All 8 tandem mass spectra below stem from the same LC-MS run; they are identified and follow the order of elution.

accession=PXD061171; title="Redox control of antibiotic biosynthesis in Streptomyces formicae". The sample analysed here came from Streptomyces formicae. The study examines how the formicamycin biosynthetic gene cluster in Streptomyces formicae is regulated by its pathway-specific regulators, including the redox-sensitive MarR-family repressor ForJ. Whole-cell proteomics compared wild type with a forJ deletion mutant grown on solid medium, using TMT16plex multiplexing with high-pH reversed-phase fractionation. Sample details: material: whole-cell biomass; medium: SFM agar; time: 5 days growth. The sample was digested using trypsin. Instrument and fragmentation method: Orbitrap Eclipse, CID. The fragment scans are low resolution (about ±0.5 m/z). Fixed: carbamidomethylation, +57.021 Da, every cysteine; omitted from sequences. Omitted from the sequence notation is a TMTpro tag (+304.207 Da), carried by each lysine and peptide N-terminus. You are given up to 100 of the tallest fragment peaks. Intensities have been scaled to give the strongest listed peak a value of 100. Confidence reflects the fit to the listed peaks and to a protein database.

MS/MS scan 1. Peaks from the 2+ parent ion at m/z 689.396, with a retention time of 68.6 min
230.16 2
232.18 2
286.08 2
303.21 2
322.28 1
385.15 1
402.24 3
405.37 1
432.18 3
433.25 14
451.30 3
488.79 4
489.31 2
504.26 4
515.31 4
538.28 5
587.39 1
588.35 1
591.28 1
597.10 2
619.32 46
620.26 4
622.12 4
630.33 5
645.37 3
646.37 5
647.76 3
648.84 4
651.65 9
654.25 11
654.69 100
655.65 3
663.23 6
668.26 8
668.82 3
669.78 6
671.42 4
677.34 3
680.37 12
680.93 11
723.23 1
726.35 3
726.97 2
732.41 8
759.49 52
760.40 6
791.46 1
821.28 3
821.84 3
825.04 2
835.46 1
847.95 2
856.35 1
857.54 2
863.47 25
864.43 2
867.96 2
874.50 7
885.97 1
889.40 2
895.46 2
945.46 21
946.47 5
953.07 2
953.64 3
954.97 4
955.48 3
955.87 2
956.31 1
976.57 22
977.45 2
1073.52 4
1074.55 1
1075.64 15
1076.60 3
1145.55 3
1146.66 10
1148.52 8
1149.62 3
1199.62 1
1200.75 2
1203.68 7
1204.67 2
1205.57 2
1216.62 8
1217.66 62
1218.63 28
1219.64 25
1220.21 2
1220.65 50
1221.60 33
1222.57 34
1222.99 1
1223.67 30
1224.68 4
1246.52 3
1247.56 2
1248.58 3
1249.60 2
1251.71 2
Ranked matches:
  QADLMIVAGR	secure
Assignments: y2 at 232.18; y3-17 at 286.08; y3 at 303.21; y4 at 402.24; b1 at 433.25; b2 at 504.26; y5 at 515.31; b3 at 619.32; b3+i at 620.26; y6 at 646.37; p-18(2+) at 680.37; b4 at 732.41; y7 at 759.49; y7+i at 760.40; y8-17 at 857.54; b5 at 863.47; b5+i at 864.43; y8 at 874.50; y9 at 945.46; y9+i at 946.47; b6 at 976.57; b6+i at 977.45; b7 at 1075.64; b7+i at 1076.60; b8 at 1146.66; b9 at 1203.68; b9+i at 1204.67

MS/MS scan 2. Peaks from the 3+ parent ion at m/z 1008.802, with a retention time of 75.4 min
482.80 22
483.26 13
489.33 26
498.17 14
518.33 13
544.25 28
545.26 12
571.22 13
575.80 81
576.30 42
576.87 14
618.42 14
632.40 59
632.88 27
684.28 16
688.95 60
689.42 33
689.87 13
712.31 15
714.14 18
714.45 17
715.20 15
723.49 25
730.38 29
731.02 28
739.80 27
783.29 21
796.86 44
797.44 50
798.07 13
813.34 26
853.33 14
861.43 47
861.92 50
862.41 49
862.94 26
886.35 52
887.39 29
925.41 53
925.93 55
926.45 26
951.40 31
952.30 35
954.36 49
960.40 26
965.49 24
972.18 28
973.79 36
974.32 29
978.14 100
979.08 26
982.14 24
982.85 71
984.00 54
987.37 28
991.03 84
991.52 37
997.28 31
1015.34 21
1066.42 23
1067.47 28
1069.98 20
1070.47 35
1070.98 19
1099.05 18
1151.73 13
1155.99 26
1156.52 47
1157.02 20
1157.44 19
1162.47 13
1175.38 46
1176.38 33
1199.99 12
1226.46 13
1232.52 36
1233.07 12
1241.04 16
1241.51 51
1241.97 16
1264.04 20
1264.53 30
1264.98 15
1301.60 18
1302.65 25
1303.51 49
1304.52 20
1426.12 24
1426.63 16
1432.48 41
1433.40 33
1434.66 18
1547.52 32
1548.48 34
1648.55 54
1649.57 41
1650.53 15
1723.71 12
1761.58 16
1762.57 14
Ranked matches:
  LAPHLGAADLLTDEQCEGDSECYR	secure
Assignments: b7(2+) at 482.80; b2 at 489.33; y3 at 498.17; b8(2+) at 518.33; b9(2+) at 575.80; b10(2+) at 632.40; b11(2+) at 688.95; y5 at 714.14; b4 at 723.49; b12-18(2+) at 730.38; b13(2+) at 797.44; b14(2+) at 861.92; y7 at 886.35; y7+i at 887.39; b15(2+) at 925.93; y8 at 1015.34; y18(2+) at 1066.42; b17(2+) at 1070.47; b18(2+) at 1099.05; y20(2+) at 1151.73; b19(2+) at 1156.52; y9 at 1175.38; y9+i at 1176.38; b21(2+) at 1264.53; y10 at 1303.51; y10+i at 1304.52; b23(2+) at 1426.12; y11 at 1432.48; y11+i at 1433.40; y12 at 1547.52; y12+i at 1548.48; y13 at 1648.55; y13+i at 1649.57; y14 at 1761.58; y14+i at 1762.57

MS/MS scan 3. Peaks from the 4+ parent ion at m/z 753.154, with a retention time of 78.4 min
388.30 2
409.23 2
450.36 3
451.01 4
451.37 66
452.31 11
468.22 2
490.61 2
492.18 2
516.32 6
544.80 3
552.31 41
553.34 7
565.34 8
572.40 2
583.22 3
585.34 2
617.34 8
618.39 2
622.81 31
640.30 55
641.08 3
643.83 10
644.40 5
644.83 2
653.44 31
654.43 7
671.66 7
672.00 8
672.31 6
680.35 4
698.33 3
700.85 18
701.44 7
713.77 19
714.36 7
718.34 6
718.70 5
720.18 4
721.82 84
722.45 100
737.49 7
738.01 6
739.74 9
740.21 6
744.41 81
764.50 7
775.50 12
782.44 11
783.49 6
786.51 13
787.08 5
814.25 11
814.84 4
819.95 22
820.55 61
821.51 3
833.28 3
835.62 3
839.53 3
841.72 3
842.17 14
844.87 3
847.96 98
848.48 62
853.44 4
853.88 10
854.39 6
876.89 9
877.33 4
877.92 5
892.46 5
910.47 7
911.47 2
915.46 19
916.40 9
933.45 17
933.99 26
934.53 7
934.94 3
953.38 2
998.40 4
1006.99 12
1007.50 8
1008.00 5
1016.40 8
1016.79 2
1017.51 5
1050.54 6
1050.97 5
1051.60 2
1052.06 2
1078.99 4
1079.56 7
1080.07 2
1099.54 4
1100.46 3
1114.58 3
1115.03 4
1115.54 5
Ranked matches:
  SDHAPFQQAGVPVGGIFSGAETTK	secure
Assignments: y1 at 451.37; y1+i at 452.31; y2 at 552.31; y2+i at 553.34; b9(2+) at 643.83; b3 at 644.40; y3 at 653.44; y3+i at 654.43; b11(2+) at 721.82; y13-18(2+) at 775.50; y4 at 782.44; y4+i at 783.49; b13(2+) at 819.95; b14(2+) at 848.48; y5 at 853.44; b15(2+) at 876.89; y6-18 at 892.46; y6 at 910.47; y6+i at 911.47; b16(2+) at 933.99; b17(2+) at 1006.99; y19(2+) at 1099.54

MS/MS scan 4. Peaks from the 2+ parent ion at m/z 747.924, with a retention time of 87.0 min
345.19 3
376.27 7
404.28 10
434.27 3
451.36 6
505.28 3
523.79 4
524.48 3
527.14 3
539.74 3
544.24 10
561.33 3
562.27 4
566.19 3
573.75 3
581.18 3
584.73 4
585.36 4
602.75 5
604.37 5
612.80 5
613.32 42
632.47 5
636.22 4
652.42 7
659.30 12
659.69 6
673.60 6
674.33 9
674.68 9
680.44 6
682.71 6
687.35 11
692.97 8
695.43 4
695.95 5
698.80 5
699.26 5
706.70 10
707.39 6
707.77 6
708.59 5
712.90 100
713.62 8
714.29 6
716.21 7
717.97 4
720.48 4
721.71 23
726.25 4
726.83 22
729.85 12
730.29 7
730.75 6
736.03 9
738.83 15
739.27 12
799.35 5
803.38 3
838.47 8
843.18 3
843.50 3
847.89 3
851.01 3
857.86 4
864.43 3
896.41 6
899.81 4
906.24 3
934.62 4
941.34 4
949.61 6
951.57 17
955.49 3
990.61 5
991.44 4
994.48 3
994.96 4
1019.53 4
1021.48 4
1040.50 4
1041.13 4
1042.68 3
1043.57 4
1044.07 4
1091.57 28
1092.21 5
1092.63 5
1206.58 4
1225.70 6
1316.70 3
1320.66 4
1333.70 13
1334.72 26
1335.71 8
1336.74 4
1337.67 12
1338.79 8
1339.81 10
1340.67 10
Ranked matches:
  VTFWLPSANR	probable
Assignments: a1 at 376.27; b1 at 404.28; b2 at 505.28; y5 at 544.24; b3 at 652.42; p-18(2+) at 738.83; b4 at 838.47; y7 at 843.50; b5 at 951.57; y8 at 990.61; y8+i at 991.44; y9 at 1091.57; b8 at 1206.58; b9 at 1320.66

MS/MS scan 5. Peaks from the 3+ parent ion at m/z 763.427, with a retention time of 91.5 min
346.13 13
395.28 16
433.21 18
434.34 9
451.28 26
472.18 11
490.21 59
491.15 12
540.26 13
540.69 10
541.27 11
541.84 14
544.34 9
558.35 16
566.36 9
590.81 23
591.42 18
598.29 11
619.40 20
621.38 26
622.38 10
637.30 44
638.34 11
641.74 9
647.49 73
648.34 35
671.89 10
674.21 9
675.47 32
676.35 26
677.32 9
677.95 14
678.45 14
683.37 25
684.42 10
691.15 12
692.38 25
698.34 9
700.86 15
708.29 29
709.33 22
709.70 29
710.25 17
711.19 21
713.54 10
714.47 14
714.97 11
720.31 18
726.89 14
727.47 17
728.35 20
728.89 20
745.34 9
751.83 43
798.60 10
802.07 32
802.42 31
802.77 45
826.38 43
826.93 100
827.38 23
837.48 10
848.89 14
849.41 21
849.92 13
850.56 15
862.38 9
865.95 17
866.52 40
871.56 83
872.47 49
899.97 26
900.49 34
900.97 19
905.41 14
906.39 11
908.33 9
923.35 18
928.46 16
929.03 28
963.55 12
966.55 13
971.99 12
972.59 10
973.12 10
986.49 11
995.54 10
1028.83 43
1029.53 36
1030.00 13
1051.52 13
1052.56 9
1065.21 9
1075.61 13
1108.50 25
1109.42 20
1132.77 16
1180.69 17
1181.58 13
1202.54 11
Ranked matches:
  LSGLPVPLVGGASQAFGSGGGR	probable
Assignments: y4 at 346.13; y5 at 433.21; y6-18 at 472.18; y6 at 490.21; y6+i at 491.15; b3-18 at 544.34; y7 at 637.30; y7+i at 638.34; b4 at 675.47; b12(2+) at 683.37; y8 at 708.29; b13(2+) at 726.89; b15(2+) at 826.93; b6 at 871.56; b6+i at 872.47; b16(2+) at 900.49; y10-18 at 905.41; y10 at 923.35; b18(2+) at 971.99; b20(2+) at 1028.83; y12 at 1051.52; y12+i at 1052.56; y13 at 1108.50; y13+i at 1109.42; b9 at 1180.69; b9+i at 1181.58

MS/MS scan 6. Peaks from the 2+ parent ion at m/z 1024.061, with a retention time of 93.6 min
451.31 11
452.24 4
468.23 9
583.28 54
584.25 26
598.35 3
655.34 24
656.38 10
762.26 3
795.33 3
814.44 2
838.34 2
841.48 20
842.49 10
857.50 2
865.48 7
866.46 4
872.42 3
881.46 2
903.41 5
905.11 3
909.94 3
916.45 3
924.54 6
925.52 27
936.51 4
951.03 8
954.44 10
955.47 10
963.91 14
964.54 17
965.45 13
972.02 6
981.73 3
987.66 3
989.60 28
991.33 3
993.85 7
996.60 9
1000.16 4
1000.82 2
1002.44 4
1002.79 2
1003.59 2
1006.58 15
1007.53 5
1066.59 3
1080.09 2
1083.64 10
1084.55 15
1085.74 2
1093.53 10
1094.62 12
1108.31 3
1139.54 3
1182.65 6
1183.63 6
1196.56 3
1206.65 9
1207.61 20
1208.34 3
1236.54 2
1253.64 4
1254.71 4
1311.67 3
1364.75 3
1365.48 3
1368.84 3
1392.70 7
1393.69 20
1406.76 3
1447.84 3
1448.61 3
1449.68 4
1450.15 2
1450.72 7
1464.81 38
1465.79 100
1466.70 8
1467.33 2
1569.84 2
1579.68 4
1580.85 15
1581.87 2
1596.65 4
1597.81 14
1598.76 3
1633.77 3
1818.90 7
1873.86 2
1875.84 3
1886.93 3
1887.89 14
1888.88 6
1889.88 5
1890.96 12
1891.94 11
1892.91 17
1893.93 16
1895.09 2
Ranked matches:
  YDPNAVELWGFK	secure
Assignments: y1 at 451.31; y1+i at 452.24; b1 at 468.23; b2 at 583.28; b2+i at 584.25; y2 at 598.35; y3 at 655.34; y3+i at 656.38; y4 at 841.48; y4+i at 842.49; b5 at 865.48; b5+i at 866.46; y5 at 954.44; b6 at 964.54; b6+i at 965.45; y6-17 at 1066.59; y6 at 1083.64; b7 at 1093.53; y7 at 1182.65; b8 at 1206.65; y8 at 1253.64; a9 at 1364.75; b9 at 1392.70; y10-17 at 1447.84; b10 at 1449.68; y10 at 1464.81; b11 at 1596.65

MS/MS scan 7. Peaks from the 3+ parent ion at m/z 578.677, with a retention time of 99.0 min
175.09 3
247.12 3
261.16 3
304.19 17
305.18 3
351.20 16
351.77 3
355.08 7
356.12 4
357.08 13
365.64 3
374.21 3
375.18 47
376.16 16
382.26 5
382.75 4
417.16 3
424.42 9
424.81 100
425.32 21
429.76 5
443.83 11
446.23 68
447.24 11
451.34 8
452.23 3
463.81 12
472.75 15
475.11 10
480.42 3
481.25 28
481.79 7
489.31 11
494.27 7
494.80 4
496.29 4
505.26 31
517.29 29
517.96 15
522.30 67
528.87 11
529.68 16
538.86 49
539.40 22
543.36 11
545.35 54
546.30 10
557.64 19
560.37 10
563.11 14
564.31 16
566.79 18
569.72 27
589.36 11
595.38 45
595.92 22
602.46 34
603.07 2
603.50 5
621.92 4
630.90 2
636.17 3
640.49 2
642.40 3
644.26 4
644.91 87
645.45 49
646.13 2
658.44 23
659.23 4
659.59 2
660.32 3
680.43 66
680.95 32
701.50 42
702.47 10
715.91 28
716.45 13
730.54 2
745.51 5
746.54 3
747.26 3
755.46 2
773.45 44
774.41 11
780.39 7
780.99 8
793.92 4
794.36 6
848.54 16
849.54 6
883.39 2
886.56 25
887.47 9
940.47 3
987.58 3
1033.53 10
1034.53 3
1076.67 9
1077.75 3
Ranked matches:
  ALLVM[Oxidation]LDLVAAER	secure
Assignments: y1 at 175.09; y2 at 304.19; y3 at 375.18; y3+i at 376.16; b5(2+) at 424.81; y8(2+) at 443.83; y4 at 446.23; y4+i at 447.24; b6(2+) at 481.25; b2 at 489.31; y9(2+) at 517.29; b7(2+) at 538.86; y5 at 545.35; y5+i at 546.30; y10(2+) at 566.79; b8(2+) at 595.38; b3 at 602.46; b9(2+) at 644.91; y6 at 658.44; b4 at 701.50; b4+i at 702.47; b11(2+) at 715.91; y7-18 at 755.46; y7 at 773.45; y7+i at 774.41; b5 at 848.54; b5+i at 849.54; y8 at 886.56; y8+i at 887.47; y9 at 1033.53; y9+i at 1034.53; b7 at 1076.67; b7+i at 1077.75

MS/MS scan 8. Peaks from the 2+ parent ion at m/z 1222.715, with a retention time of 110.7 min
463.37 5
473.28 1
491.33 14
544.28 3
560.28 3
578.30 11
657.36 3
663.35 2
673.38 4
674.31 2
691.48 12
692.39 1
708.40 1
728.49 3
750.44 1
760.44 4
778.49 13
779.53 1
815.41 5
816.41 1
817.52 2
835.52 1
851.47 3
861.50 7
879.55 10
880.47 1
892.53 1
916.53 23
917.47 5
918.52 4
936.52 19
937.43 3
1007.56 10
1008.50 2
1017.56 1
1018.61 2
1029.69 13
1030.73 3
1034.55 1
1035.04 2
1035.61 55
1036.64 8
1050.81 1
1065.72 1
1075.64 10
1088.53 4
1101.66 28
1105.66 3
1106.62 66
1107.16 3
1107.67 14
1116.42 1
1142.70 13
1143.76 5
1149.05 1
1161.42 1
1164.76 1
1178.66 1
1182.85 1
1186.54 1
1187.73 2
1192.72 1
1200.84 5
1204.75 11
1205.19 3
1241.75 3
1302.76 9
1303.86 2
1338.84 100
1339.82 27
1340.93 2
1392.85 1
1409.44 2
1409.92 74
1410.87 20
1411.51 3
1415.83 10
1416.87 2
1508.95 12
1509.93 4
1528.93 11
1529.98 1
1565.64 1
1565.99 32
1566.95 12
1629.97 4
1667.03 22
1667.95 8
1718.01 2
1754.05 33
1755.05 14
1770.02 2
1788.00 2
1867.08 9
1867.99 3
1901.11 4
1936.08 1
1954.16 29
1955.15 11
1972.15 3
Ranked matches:
  WSLSTGVAPVLITSALAQAVR	secure
Assignments: a1 at 463.37; y4 at 473.28; b1 at 491.33; y5 at 544.28; b2-18 at 560.28; b2 at 578.30; y6 at 657.36; b3-18 at 673.38; b3-18+i at 674.31; b3 at 691.48; b3+i at 692.39; y7 at 728.49; b4-18 at 760.44; b4 at 778.49; b4+i at 779.53; y8 at 815.41; y8+i at 816.41; a5 at 851.47; b5-18 at 861.50; b5 at 879.55; b5+i at 880.47; y9 at 916.53; y9+i at 917.47; b6 at 936.52; b6+i at 937.43; a7 at 1007.56; y10 at 1029.69; y10+i at 1030.73; b7 at 1035.61; b7+i at 1036.64; b8-18 at 1088.53; b8 at 1106.62; y11 at 1142.70; y11+i at 1143.76; y12 at 1241.75; b10 at 1302.76; b10+i at 1303.86; y13 at 1338.84; y13+i at 1339.82; y14 at 1409.92; y14+i at 1410.87; b11 at 1415.83; b11+i at 1416.87; y15 at 1508.95; y15+i at 1509.93; b12 at 1528.93; b12+i at 1529.98; y16 at 1565.99; y16+i at 1566.95; b13 at 1629.97; y17 at 1667.03; y17+i at 1667.95; y18 at 1754.05; y18+i at 1755.05; b15 at 1788.00; y19 at 1867.08; y19+i at 1867.99; b16 at 1901.11; y20 at 1954.16; y20+i at 1955.15; b17 at 1972.15